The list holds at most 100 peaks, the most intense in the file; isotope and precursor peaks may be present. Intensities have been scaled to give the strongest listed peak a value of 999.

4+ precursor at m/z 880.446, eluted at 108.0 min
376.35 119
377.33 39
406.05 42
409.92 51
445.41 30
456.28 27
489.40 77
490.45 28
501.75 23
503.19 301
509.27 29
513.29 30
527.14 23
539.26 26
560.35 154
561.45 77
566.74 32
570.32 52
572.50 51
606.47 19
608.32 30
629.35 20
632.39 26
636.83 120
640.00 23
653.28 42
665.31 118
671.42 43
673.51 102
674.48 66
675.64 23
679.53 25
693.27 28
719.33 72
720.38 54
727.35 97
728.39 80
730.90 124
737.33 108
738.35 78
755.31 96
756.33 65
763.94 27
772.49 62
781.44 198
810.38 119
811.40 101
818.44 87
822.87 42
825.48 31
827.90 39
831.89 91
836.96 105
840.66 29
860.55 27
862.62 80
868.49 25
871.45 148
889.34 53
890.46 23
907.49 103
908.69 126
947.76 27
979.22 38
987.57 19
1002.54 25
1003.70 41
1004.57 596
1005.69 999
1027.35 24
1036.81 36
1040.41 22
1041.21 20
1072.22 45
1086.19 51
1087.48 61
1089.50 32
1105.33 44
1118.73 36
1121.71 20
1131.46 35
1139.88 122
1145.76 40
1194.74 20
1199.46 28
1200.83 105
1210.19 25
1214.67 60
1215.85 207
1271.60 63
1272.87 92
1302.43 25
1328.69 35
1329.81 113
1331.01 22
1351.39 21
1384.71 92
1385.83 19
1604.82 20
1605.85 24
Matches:
#1 [+229.1629]-LAAFADALEFADEEK[+229.1629]ES[+79.9663]PVEFTGHK[+229.1629]	probable, 85%
Modified residues: a TMT 6/10/11-plex tag on the N-terminus, a TMT 6/10/11-plex tag on K15, phosphorylation on S17 and a TMT 6/10/11-plex tag on K25; Molecular formula: C148[13C]12H244N32[15N]3O51P; Theoretical neutral mass: 3517.7627 Da; Matched intensity: 12%; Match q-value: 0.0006; Protein match: Polynucleotide 5'-hydroxyl-kinase NOL9 (NOL9, Q5SY16); Protein positions: 471-495; Taxon: Homo sapiens; Precursor neutral mass: 3517.755 Da
Peak annotations:
  871.45 b7-18
  1139.88 b17-98^2+
  636.83 y12-18^3+
  376.35 y1
  818.44 y5 or b6
  570.32 y3
  1072.22 y15-98^2+
  1145.76 y16-98^2+
  377.33 y1 iso1
  979.22 y13-98^2+
  513.29 y2
  632.39 b4
  1002.54 b8
  1210.19 y17-98^2+
  1194.74 y16^2+

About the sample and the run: Origin (species): Homo sapiens. Sample conditions: strain: HEK293T; material: cells; extract: phosphopeptide enrichment (Fe-NTA); fraction: 6. Proteolytic enzyme: trypsin. Setup: Orbitrap Fusion Lumos, CID. Fragment m/z values are accurate only to about 0.5.